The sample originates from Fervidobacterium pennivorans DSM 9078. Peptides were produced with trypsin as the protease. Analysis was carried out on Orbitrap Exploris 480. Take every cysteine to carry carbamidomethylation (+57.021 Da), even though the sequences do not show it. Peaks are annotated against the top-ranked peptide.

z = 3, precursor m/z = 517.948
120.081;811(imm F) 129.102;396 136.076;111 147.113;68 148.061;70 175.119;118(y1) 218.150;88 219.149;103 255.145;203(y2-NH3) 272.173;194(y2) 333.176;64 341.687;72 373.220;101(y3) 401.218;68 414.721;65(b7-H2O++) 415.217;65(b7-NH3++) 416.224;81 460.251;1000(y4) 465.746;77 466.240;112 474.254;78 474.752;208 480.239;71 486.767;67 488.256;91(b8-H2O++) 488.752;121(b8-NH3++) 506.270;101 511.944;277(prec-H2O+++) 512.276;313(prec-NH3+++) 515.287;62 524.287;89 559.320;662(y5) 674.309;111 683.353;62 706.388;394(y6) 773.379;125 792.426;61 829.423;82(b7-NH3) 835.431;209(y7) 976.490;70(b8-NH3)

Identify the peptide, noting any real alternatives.
QGKKFQEFVSTPR [very high]